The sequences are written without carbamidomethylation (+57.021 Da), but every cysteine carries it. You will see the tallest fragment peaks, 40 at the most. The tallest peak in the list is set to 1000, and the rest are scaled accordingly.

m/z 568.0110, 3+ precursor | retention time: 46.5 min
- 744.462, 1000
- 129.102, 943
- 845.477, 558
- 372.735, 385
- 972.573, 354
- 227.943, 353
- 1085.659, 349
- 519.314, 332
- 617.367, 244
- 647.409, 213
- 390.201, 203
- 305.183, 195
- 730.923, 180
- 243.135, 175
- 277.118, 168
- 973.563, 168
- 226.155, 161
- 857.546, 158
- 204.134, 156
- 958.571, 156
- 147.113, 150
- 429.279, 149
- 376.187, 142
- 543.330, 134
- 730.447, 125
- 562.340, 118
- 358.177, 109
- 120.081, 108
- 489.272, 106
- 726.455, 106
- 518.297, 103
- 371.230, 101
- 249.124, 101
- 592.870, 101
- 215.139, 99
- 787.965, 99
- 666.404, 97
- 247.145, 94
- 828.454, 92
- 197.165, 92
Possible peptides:
1. KLEFVLDLPKTITGK, probability 0.99
Theoretical neutral mass: 1701.0077 Da
Precursor mass error: +2.1 ppm
Share of listed intensity explained: 92%
Backbone bonds with an ion: 12 of 14
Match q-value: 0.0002
From protein: medium-chain acyl-CoA ligase (ACSM2A, A0A0P6J0N2)
Species: Heterocephalus glaber
Observed mass: 1701.011 Da
Order taken from the database: K1-L2, T11-I12
Fragment annotation:
- 744.462, 1000 [y7]
- 129.102, 943 [y1-18]
- 845.477, 558 [b7]
- 372.735, 385 [y7^2]
- 972.573, 354 [y9]
- 227.943, 353 [unknown]
- 1085.659, 349 [y10]
- 519.314, 332 [y5]
- 617.367, 244 [b5]
- 647.409, 213 [y6]
- 390.201, 203 [int. LEF]
- 305.183, 195 [y3]
- 730.923, 180 [y13^2]
- 243.135, 175 [int. LE]
- 277.118, 168 [int. EF]
- 973.563, 168 [unknown]
- 226.155, 161 [int. PK]
- 857.546, 158 [y8]
- 204.134, 156 [y2]
- 958.571, 156 [b8]
- 147.113, 150 [y1]
- 429.279, 149 [y8^2]
- 376.187, 142 [int. EFV]
- 543.330, 134 [y10^2]
- 730.447, 125 [b6]
- 562.340, 118 [precursor-17^3]
- 358.177, 109 [int. EFV-18]
- 120.081, 108 [imm F]
- 489.272, 106 [int. LEFV]
- 726.455, 106 [y7-18]
- 518.297, 103 [b4]
- 371.230, 101 [b3]
- 249.124, 101 [int. EF-28]
- 592.870, 101 [y11^2]
- 215.139, 99 [int. TI]
- 787.965, 99 [unknown]
- 666.404, 97 [y12^2]
- 247.145, 94 [int. FV]
- 828.454, 92 [b7-17]
- 197.165, 92 [unknown]

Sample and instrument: Species in the dataset: Mus musculus and Heterocephalus glaber. The study asks how naked mole-rat hearts handle glycogen under anoxia and whether amylase protein is present in naked mole-rat and mouse organs. Heart, liver and brain homogenates from both species were separated by SDS-PAGE, and bands in the expected amylase size ranges were excised and analysed by proteomics to verify amylase. Experimental condition: extract: in-gel tryptic digest. Proteins were proteolysed with trypsin. Setup: Orbitrap Exploris 480, HCD.